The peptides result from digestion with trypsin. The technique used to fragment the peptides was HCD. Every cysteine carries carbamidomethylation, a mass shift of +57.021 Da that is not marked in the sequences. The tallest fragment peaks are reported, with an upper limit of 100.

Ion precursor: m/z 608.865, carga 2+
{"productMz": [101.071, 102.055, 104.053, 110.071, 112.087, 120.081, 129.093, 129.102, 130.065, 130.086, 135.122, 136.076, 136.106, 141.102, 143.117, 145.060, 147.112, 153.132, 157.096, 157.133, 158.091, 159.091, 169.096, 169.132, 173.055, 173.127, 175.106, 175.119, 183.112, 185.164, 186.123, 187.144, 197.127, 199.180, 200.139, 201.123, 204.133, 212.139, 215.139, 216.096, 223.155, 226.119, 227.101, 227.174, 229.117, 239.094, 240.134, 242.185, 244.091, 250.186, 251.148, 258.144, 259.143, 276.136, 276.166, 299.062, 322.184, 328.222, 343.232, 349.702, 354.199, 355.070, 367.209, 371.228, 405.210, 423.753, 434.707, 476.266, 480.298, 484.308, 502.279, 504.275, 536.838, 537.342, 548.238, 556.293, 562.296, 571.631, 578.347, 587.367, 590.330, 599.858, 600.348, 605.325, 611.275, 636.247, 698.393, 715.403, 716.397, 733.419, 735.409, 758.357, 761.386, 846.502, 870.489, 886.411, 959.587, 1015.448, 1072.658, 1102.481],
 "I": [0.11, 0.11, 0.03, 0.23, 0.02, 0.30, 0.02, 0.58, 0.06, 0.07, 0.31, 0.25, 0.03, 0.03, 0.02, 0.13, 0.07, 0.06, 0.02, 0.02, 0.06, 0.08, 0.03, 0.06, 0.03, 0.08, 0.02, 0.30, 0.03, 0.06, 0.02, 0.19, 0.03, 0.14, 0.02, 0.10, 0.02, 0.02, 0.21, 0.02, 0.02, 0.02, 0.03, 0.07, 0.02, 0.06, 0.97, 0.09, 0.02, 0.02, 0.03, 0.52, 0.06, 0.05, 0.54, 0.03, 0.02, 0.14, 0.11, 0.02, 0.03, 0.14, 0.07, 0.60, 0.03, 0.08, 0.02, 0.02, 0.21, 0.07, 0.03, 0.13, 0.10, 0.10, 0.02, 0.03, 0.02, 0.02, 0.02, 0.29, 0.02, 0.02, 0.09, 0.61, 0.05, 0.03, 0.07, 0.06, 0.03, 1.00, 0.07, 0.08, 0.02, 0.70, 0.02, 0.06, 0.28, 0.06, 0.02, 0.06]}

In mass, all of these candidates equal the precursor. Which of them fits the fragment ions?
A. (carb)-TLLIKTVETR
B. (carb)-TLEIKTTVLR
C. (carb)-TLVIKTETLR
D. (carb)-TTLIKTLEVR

Choice A ((carb)-TLLIKTVETR). The b and y ion matches total 17 for A, 7 for B, 7 for C and 4 for D.

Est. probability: 0.99
What each peak is:
  102.055 imm E
  112.087 imm R-NH3
  145.060 b1
  158.091 y1-NH3
  173.127 internal TV-CO
  175.119 y1
  183.112 internal TV-H2O
  199.180 internal LL-CO
  201.123 internal TV
  227.174 internal LL
  229.117 internal VE
  240.134 b2-H2O
  242.185 internal IK
  258.144 b2
  259.143 y2-NH3
  276.166 y2
  343.232 a3
  367.209 y6^2
  371.228 b3
  405.210 y3
  423.753 y7^2
  480.298 y8^2
  484.308 b4
  504.275 y4
  536.838 y9^2
  537.342 y9^2 iso1
  599.858 parent-H2O^2
  600.348 parent-NH3^2
  605.325 y5
  715.403 y6-H2O
  716.397 y6-NH3
  733.419 y6
  846.502 y7
  959.587 y8
  1072.658 y9